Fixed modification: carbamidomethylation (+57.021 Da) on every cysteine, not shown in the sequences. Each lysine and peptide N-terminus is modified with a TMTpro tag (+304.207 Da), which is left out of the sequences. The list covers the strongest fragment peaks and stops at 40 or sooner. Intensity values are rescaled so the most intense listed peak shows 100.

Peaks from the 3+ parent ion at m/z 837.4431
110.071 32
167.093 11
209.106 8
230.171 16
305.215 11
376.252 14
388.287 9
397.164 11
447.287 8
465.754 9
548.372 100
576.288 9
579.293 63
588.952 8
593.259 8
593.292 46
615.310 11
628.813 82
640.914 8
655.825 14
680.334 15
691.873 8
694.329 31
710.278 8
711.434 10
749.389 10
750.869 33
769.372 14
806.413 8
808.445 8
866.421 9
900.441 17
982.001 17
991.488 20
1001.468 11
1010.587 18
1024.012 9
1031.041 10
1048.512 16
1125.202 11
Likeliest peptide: AACAAGGQGHAMIVEAYPK [high]
Mods: only the fixed ones; Monoisotopic mass: 2509.3067 Da; Mass error: +0.3 ppm; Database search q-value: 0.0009; From protein: Trifunctional enzyme subunit beta, mitochondrial (HADHB, P55084); Position in protein: 456-474
Explained peaks: {"y2": 548.372, "y3": 711.434, "y6": 1010.587, "b1": 376.252, "b2": 447.287, "b5": 749.389, "b6": 806.413, "b8": 991.488, "b9": 1048.512, "b10++": 593.292, "b11++": 628.813, "b12++": 694.329, "b13++": 750.869, "b16++": 900.441, "y17-NH3++": 1024.012, "internal GHAM": 397.164, "immonium H": 110.071, "whole tag": 305.215}

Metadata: Sample source (organism): Homo sapiens. Conditions of this sample: run type: fraction series; material: spinal cord tissue; extract: high-pH reversed-phase peptide fraction; fraction: 87. Peptides were produced with trypsin as the protease. Spectra from Orbitrap Astral, fragmentation method HCD.